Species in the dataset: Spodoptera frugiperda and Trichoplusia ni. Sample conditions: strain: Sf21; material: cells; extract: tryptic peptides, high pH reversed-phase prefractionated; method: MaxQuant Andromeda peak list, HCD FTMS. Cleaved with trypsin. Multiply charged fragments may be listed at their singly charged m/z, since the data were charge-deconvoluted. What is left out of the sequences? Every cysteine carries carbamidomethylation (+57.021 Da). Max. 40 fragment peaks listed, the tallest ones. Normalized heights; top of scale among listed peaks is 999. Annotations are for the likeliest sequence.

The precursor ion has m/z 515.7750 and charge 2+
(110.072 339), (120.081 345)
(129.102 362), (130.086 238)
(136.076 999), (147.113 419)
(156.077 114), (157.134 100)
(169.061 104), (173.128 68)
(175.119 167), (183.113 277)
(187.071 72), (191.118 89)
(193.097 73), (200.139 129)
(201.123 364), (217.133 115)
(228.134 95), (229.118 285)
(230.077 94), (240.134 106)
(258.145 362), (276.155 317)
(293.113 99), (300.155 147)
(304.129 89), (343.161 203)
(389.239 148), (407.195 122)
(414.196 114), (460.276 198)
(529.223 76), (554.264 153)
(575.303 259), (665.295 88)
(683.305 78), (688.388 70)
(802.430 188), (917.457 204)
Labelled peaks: [(129.102, "y1-18"), (130.086, "y1-17"), (147.113, "y1"), (187.071, "int. DA"), (200.139, "int. NI-28"), (201.123, "a2"), (228.134, "int. NI"), (229.118, "b2"), (230.077, "int. DN"), (258.145, "y2-18"), (276.155, "y2"), (300.155, "int. IDA"), (343.161, "b3"), (389.239, "y3"), (414.196, "int. NIDA"), (460.276, "y4"), (575.303, "y5"), (688.388, "y6"), (802.430, "y7"), (917.457, "y8")]
Candidates:
- LDNIDALEK: 0.99
Formula: C44H75N11O17
Calculated mass: 1029.5342 Da
Bonds covered: 8 of 8
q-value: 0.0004
Order not shown by the fragments: none